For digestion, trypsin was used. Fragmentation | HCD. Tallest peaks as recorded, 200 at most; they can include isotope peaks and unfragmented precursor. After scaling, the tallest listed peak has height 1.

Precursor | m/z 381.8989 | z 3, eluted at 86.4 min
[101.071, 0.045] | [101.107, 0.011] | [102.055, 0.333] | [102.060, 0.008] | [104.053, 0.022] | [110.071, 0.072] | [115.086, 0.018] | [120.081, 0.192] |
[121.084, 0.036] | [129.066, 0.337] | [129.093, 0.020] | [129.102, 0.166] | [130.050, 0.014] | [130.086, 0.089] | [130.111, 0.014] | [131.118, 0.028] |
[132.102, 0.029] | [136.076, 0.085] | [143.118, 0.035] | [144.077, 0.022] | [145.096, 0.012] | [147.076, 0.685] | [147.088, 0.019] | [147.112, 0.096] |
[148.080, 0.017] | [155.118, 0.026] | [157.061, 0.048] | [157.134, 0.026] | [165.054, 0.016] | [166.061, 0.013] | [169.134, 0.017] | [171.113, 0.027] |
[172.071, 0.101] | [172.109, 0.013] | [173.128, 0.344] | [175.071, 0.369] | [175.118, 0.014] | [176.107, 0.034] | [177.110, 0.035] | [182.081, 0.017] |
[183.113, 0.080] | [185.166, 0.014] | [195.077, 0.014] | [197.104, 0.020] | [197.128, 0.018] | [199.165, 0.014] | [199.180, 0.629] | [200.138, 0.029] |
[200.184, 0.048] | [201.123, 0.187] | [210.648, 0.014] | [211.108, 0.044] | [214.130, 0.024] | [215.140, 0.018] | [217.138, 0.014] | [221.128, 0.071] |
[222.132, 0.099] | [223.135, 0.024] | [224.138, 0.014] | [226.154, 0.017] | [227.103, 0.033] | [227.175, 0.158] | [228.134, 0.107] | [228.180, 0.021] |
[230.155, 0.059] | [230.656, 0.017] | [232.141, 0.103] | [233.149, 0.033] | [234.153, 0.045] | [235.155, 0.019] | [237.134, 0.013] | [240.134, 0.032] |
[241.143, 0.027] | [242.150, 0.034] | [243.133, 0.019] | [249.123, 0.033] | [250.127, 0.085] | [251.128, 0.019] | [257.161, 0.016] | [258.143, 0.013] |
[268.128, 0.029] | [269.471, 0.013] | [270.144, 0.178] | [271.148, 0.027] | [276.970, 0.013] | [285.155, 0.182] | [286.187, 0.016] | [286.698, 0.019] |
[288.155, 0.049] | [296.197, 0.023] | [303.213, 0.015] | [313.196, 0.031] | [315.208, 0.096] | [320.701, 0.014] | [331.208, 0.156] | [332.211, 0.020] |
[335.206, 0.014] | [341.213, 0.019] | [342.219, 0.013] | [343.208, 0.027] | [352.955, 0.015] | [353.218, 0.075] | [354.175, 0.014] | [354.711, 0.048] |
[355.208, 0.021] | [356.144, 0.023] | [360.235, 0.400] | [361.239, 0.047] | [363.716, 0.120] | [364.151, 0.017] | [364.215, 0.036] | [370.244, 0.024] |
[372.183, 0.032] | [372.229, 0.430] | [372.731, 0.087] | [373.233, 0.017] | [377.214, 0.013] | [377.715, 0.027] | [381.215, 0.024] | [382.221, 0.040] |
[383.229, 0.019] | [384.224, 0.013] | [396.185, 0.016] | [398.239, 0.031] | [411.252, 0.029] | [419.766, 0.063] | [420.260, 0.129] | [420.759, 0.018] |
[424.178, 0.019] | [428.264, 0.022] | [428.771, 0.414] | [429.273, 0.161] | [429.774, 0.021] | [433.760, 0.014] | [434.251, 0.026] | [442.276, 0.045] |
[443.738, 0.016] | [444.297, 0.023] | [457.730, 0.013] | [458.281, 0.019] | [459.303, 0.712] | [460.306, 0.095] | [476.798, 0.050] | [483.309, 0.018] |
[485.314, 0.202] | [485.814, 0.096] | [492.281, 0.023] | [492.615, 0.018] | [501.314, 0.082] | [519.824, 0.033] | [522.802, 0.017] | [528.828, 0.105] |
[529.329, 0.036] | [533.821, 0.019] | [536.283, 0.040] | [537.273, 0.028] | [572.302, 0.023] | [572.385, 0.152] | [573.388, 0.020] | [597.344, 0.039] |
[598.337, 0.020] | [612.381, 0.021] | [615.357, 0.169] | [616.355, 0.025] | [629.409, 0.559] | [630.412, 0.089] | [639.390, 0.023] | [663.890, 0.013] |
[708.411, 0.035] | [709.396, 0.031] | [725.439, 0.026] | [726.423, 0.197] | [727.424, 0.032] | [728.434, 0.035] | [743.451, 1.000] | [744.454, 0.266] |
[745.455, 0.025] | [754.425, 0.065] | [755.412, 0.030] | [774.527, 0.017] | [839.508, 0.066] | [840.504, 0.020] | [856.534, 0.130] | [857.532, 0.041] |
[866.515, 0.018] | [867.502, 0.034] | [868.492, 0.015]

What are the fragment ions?
y1 +K at 147.112, y2 +R at 303.213, y3 +G at 360.235, y4 +V at 459.303, y4 2+ at 230.155, y5 +L at 572.385, y5 2+ at 286.698, y6 +G at 629.409, y6 2+ at 315.208, y7 +N at 743.451, y7 2+ at 372.229, y8 +I at 856.534, y8 2+ at 428.771, y9 2+ +L at 485.314, y10 2+ +S at 528.828, b2 +SS at 175.071, b3 +L at 288.155, b6 +ING at 572.302, y1-H2O at 129.102, y1-NH3 at 130.086, y2-NH3 at 286.187, y3-NH3 at 343.208, y3-NH3 2+ at 172.109, y4-NH3 at 442.276, y6-NH3 at 612.381, y7-NH3 at 726.423, y7-NH3 2+ at 363.716, y8-NH3 at 839.508, y8-NH3 2+ at 420.260, y9-NH3 2+ at 476.798, y10-H2O 2+ at 519.824, b2-H2O at 157.061, b3-H2O at 270.144, a2 at 147.076, GL-CO internal at 143.118, NG-CO internal at 144.077, GL internal at 171.113, NG internal at 172.071, SL-CO internal at 173.128, SL-H2O internal at 183.113, LI-CO internal at 199.180, IN-CO internal at 200.138, SL internal at 201.123, GR internal at 214.130, LI internal at 227.175, IN internal at 228.134, ING internal at 285.155, VGR internal at 313.196, NGLV internal at 384.224, LING internal at 398.239, imm(K) at 101.107, a2 isotope at 148.080, LI-CO internal isotope at 200.184, LI internal isotope at 228.180, y4 2+ isotope at 230.656, b3-H2O isotope at 271.148, y3 isotope at 361.239, y7-NH3 2+ isotope at 364.215, y7 2+ isotope at 372.731, y7 2+ 2nd isotope at 373.233, y8-NH3 2+ isotope at 420.759, y8 2+ isotope at 429.273, y8 2+ 2nd isotope at 429.774, y4 isotope at 460.306, y9 2+ isotope at 485.814, y10 2+ isotope at 529.329, y5 isotope at 573.388, y6 isotope at 630.412, y7-NH3 isotope at 727.424, y7 isotope at 744.454, y7 2nd isotope at 745.455, y8-NH3 isotope at 840.504, y8 isotope at 857.532

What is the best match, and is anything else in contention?
SSLINGLVGRK
Probability: 0.99

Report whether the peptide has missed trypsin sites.
1 skipped, after R10.

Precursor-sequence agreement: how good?
Calculated m/z: 381.8997; error: -2.0 ppm.

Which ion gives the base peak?
That peak, m/z 743.451, is y7: the last 7 residues (NGLVGRK), charge 1+.